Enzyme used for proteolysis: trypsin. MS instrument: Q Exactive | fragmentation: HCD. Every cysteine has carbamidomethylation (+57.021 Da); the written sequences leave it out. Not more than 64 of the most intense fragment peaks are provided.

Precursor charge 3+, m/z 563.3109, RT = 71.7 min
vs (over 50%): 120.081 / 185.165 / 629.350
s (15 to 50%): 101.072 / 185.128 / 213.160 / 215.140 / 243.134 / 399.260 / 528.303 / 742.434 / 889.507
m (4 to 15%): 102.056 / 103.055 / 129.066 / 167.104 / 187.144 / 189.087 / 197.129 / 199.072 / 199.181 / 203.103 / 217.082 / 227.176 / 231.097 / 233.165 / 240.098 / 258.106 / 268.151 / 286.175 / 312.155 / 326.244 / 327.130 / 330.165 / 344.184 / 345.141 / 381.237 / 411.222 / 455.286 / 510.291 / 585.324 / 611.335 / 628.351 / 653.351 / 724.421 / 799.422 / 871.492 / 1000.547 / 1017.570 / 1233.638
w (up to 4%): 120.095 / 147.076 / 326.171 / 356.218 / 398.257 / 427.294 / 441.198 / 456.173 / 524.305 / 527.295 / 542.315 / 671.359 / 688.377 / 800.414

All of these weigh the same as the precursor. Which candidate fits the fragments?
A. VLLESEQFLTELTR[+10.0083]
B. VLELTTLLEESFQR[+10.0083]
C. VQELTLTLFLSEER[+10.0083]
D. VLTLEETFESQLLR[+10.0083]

VLLESEQFLTELTR[+10.0083], option A.

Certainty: 0.99
Annotation: 185.128 (y1+ +R[+10.0083]), 286.175 (y2+ +T), 399.260 (y3+ +L), 528.303 (y4+ +E), 629.350 (y5+ +T), 742.434 (y6+ +L), 889.507 (y7+ +F), 1017.570 (y8+ +Q), 1233.638 (y10+ +SE), 213.160 (b2+ +VL), 326.244 (b3+ +L), 455.286 (b4+ +E), 542.315 (b5+ +S), 671.359 (b6+ +E), 799.422 (b7+ +Q), 510.291 (y4-H2O+), 611.335 (y5-H2O+), 724.421 (y6-H2O+), 871.492 (y7-H2O+), 524.305 (b5-H2O+), 653.351 (b6-H2O+), 185.165 (a2+), 427.294 (a4+), 187.144 (int. LT-CO), 189.087 (int. ES-CO), 197.129 (int. LT-H2O), 199.072 (int. ES-H2O), 199.181 (int. LL-CO), 203.103 (int. TE-CO), 215.140 (int. LT), 217.082 (int. ES), 227.176 (int. LL), 231.097 (int. TE), 240.098 (int. EQ-H2O), 243.134 (int. LE), 258.106 (int. EQ), 312.155 (int. LES-H2O), 326.171 (int. LTE-H2O), 327.130 (int. SEQ-H2O), 330.165 (int. LES), 344.184 (int. LTE), 345.141 (int. SEQ), 356.218 (int. LLE), 101.072 (imm Q), 102.056 (imm E), 120.081 (imm F)